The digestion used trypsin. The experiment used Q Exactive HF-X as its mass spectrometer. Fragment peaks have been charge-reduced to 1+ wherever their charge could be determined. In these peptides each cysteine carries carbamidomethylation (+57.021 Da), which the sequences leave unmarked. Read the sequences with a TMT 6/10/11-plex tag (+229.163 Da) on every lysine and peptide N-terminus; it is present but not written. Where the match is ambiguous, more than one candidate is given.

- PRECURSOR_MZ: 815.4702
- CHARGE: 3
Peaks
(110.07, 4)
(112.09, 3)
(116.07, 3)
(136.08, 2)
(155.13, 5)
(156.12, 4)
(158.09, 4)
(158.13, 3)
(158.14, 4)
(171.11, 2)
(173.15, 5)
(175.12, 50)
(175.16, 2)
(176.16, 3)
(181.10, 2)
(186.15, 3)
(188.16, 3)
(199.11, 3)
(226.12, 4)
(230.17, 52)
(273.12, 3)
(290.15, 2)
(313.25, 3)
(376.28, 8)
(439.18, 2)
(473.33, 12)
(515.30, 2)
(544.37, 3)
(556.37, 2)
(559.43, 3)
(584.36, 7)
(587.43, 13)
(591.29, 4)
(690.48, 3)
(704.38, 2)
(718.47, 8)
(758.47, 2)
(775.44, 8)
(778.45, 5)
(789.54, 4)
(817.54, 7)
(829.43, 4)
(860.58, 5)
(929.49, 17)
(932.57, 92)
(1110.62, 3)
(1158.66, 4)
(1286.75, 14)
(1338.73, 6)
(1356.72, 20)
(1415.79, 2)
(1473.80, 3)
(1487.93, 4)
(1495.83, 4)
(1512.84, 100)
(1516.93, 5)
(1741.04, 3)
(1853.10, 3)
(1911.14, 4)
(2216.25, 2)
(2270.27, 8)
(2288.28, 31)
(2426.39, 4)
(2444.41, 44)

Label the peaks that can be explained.
mz,ion
175.12,y(1) +R
290.15,y(2) +D
591.29,y(5) +GMI
704.38,y(6) +L
929.49,y(8) +PQ
1286.75,y(9) +K
1415.79,y(10) +E
1512.84,y(11) +P
587.43,b(1) +K
718.47,b(2) +M
817.54,b(3) +V
932.57,b(4) +D
1158.66,b(6) +PE
758.47,b(7)++ +K
1741.04,b(9) +PQ
1911.14,b(11) +LG
2270.27,b(14) +MID
158.09,y(1)-NH3
273.12,y(2)-NH3
1495.83,y(11)-NH3
559.43,a(1)
690.48,a(2)
789.54,a(3)
2444.41,prec
171.11,int(LG)
226.12,int(PQ)
584.36,int(PEK)
112.09,Imm-R-NH3
230.17,whole tag

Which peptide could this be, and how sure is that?
* KMVDPEKPQLGMIDR [confident, 99%]

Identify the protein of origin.
Poly [ADP-ribose] polymerase 1 (PARP1, P09874), residues 142 to 156.

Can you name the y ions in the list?
y1, y2, y5, y6, y8, y9, y10 and y11.

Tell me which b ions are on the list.
b1, b2, b3, b4, b6, b7, b9, b11 and b14.

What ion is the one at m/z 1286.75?
Peak at m/z 1286.75, assigned y(9): the last 9 residues (KPQLGMIDR), charge 1+.